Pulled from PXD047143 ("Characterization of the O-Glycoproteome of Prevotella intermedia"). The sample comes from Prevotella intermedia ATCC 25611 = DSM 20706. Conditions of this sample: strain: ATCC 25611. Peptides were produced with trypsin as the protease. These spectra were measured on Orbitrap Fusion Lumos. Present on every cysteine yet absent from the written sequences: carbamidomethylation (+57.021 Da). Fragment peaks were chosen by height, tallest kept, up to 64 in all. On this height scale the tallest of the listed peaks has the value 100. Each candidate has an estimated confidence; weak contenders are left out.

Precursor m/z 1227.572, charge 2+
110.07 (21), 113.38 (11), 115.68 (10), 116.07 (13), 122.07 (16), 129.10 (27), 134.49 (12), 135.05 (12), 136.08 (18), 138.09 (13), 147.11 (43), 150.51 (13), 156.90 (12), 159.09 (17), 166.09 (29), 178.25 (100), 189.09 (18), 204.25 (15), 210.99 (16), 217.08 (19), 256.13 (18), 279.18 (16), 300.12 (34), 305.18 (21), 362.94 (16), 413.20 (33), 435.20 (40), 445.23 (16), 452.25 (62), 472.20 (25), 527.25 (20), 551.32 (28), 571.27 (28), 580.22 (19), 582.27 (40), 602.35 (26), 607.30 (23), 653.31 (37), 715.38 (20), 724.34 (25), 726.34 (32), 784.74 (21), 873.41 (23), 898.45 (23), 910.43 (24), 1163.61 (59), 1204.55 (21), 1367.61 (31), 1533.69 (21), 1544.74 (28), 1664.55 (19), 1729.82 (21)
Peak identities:
- 110.07: immonium H
- 129.10: y1-H2O
- 147.11: y1
- 159.09: immonium W
- 189.09: a2
- 217.08: b2
- 300.12: b3-H2O
- 435.20: y3
- 472.20: b5-H2O
- 571.27: b6-H2O
- 582.27: y4
- 653.31: y5
- 724.34: y6
- 726.34: b7
- 873.41: b8
- 910.43: y7
- 1367.61: y11
- 1544.74: b14
ID: DTTATVHFTIVENDWAAFCQK
Reliability: confident, 99%
Mods: only the fixed ones
Formula: C109H160N28O35S
Monoisotopic mass: 2453.1322 Da
Share of listed intensity explained: 39%
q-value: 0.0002
Protein match: Isoleucine--tRNA ligase (ileS, A0AAD1BKA8)
Protein's organism: Prevotella intermedia
Order not fixed by the main ion series: D1-T2, T3-H7, T9-I10, V11-D14, C19-Q20